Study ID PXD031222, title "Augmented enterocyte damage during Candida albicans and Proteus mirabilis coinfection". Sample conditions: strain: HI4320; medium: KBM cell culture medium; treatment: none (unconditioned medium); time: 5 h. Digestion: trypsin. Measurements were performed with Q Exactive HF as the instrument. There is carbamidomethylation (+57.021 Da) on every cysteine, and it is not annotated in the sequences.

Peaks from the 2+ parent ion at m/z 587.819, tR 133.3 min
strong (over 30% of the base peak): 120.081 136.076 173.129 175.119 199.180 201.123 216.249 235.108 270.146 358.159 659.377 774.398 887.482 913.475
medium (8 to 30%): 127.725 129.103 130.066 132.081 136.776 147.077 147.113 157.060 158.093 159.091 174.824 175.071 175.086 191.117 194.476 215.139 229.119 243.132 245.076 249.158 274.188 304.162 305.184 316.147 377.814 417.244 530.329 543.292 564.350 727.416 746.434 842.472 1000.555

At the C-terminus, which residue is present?
The residue is arginine (R).

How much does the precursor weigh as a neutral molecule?
It is 1173.623 Da, since (m/z − 1.00728) × 2 gives that value.

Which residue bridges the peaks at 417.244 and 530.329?
Gap: 113.085 | Match: leucine or isoleucine (L/I) | Residue mass: 113.084

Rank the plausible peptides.
* SSLLDEIIER (99%)

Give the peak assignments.
774.40 → y6
175.12 → y1
887.48 → y7
270.15 → b3-H2O
659.38 → y5
358.16 → int. LDE
530.33 → y4
147.08 → a2
304.16 → y2
158.09 → y1-NH3
1000.56 → y8
417.24 → y3
157.06 → b2-H2O
175.07 → b2

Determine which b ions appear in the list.
b2.